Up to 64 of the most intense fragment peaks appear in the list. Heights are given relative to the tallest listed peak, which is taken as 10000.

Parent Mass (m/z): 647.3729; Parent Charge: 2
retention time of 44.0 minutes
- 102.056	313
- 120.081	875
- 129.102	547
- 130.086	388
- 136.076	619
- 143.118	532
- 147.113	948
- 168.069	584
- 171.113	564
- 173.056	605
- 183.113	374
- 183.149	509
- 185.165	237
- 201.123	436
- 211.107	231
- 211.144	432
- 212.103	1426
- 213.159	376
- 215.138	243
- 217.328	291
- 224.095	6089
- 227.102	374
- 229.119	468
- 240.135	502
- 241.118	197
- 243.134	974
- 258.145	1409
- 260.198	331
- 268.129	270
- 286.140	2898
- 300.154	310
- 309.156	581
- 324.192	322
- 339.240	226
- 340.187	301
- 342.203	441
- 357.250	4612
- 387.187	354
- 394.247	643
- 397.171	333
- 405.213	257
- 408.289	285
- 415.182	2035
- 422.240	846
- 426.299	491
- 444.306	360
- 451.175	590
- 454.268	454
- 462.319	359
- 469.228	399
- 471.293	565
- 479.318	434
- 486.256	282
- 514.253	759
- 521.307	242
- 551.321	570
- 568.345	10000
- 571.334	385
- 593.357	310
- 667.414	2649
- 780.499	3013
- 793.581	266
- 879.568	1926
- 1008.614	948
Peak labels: 102.06 is imm(E) | 129.10 is y1-H2O | 130.09 is y1-NH3 | 143.12 is internal GL-CO | 147.11 is y1 | 171.11 is internal GL | 173.06 is b2 | 183.15 is internal PI-CO | 185.17 is internal VI-CO | 201.12 is internal EV-CO | 211.11 is internal EV-H2O | 211.14 is internal PI | 212.10 is internal PN | 213.16 is internal VI | 215.14 is internal LE-CO | 229.12 is internal EV | 243.13 is internal LE | 258.15 is a3 | 260.20 is y2 | 268.13 is b3-H2O | 286.14 is b3 | 300.15 is internal GLE | 309.16 is internal PNP | 324.19 is internal LEV-H2O | 339.24 is y3-H2O | 342.20 is internal LEV | 357.25 is y3 | 387.19 is a4 | 397.17 is b4-H2O | 415.18 is b4 | 422.24 is internal PNPI | 454.27 is y4-NH3 | 471.29 is y4 | 486.26 is a5 | 514.25 is b5 | 551.32 is y5-NH3 | 568.35 is y5 | 667.41 is y6 | 780.50 is y7 | 879.57 is y8 | 1008.61 is y9
Suggested sequence: DGLEVIVPNPIK
Reliability: 99%
Modified residues: none
Precursor mass error: -2.1 ppm
Share of listed intensity explained: 75%
Bonds covered: 10 of 11
Source protein: Titin (Ttn, A2ASS6)
Protein positions: 15191-15202
Precursor neutral mass: 1292.731 Da
Order taken from the database: D1-G2

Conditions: The sample under study is from Mus musculus. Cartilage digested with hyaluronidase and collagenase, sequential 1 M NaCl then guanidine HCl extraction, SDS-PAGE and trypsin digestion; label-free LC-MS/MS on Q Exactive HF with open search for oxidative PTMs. Sample details: strain: C57BL/6; material: knee joint cartilage; health: osteoarthritis (anterior cruciate ligament transection). Protein digestion was performed with trypsin. Data acquired on Q Exactive HF.